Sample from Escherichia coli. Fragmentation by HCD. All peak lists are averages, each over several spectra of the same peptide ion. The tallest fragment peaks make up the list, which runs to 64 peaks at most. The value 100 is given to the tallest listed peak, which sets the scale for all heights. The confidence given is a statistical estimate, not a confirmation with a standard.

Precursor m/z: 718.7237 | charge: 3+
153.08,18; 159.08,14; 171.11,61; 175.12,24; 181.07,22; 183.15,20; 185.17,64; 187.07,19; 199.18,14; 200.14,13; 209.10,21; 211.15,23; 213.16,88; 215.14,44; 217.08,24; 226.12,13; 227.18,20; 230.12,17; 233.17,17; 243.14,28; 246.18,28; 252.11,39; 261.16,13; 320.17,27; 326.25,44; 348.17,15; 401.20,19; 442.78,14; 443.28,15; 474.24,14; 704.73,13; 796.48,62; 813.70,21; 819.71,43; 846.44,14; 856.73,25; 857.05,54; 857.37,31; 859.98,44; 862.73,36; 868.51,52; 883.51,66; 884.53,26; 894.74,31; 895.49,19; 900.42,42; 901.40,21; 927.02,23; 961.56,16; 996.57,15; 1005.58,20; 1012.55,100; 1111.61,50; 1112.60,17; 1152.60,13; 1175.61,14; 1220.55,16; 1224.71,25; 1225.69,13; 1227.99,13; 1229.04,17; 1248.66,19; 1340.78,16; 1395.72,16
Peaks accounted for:
ion	m/z
y1	175.12
y7	868.51
y8	1005.58
y11	1248.66
y12	1395.72
y15 2+	859.98
y16 2+	895.49
b1	181.07
b2	252.11
a1	153.08
Top candidate: (carb)-HAIAPLLFGADHPVLQQQR (confidence 99%)
Molecular formula: C97H152N30O26
Calculated monoisotopic mass: 2153.1494 Da
Cleavages seen: 9 of 18
Order not shown by the fragments: P5-L7, G9-D11, P13-Q18